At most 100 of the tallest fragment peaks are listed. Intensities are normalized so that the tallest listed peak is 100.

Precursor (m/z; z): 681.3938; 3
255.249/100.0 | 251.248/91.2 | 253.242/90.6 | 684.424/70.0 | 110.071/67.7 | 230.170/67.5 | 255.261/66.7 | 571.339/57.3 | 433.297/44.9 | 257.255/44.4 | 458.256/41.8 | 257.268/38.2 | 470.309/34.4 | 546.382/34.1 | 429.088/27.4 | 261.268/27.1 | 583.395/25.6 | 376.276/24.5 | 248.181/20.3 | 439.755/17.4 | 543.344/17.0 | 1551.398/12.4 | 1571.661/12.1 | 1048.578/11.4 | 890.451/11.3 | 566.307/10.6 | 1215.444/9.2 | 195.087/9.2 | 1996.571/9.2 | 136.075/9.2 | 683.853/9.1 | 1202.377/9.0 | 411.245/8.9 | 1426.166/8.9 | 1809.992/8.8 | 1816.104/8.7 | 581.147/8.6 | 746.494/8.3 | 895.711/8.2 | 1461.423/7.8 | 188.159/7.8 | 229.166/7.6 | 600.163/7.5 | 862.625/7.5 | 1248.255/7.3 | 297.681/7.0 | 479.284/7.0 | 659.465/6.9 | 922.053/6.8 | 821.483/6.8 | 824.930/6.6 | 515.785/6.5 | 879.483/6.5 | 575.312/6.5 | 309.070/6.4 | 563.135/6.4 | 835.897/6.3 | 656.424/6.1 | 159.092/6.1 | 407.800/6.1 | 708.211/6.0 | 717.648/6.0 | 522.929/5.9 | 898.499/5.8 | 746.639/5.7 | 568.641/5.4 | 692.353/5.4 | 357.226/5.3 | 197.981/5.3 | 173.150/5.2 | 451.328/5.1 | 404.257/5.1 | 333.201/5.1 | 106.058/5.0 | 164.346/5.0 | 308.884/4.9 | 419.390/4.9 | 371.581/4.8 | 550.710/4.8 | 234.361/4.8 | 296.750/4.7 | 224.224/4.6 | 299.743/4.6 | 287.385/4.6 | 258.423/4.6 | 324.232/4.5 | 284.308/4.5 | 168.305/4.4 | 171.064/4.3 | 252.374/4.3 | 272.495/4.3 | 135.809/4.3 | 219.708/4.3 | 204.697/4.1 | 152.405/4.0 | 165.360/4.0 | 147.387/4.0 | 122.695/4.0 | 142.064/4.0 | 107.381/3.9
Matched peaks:
imm(H): 110.071
cleaved tag: 230.170
y1: 376.276
b5 2+: 411.245
y2: 433.297
b6 2+: 439.755
b2: 458.256
a3: 543.344
y3: 546.382
b3: 571.339
b9-H2O 2+: 575.312
a4: 656.424
y4: 659.465
b4: 684.424
b11 2+: 692.353
y5: 746.494
b5: 821.483
b8-H2O: 1048.578
First choice: [TMT6plex]-NNILHGSTTESILGK[TMT6plex] (99%)
Mass error: +1.1 ppm; Backbone bonds with an ion: 10 of 14; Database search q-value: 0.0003; Protein's organism: Cyprinodon variegatus; Order not shown by the fragments: N1-N2, S7-E10

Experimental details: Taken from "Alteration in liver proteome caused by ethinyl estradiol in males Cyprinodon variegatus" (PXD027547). The biological source of the sample is Cyprinodon variegatus. Sample details: run type: fraction series; material: liver; sex: male; TMT mix: 5 ethinyl estradiol 100 ng/L pools and 5 solvent control (DMSO) pools; time: 7 days exposure. Protein cleavage by trypsin. The measurements were made on LTQ Orbitrap Elite.